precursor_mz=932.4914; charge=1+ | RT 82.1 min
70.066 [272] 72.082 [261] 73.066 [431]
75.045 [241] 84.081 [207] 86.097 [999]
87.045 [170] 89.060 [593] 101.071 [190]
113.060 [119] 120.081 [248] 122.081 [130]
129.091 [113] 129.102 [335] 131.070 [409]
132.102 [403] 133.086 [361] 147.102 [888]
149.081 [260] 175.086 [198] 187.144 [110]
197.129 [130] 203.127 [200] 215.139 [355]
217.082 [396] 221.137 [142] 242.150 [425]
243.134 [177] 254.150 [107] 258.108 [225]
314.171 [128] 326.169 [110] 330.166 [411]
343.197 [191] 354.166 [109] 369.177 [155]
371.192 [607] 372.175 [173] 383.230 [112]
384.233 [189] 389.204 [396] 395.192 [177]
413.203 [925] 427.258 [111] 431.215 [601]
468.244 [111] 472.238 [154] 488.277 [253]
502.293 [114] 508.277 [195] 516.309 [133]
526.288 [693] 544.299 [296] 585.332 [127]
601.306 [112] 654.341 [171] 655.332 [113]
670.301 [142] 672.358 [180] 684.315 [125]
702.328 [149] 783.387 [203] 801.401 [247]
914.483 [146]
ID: ITDTLQEL
P(correct): 0.75
Other possibilities: SELTLQEL [0.15]
Neutral mass: 931.484 Da
Annotation (best match): 86.097 -> imm. L/I | 101.071 -> imm. Q | 132.102 -> y1 | 187.144 -> a2 | 215.139 -> b2 | 243.134 -> y2-H2O | 330.166 -> b3 | 343.197 -> int. TLQ | 371.192 -> y3-H2O | 389.204 -> y3 | 413.203 -> b4-H2O | 431.215 -> b4 | 472.238 -> int. TLQE | 502.293 -> y4 | 526.288 -> b5-H2O | 544.299 -> b5 | 654.341 -> b6-H2O | 655.332 -> b6-NH3 | 672.358 -> b6 | 783.387 -> b7-H2O | 801.401 -> b7 | 914.483 -> p-H2O

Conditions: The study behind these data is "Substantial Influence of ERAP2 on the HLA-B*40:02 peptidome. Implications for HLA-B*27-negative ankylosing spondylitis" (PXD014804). Organism(s): Homo sapiens. No enzymatic digestion preceded the measurement of these peptides. Run on Q Exactive, fragmented with HCD.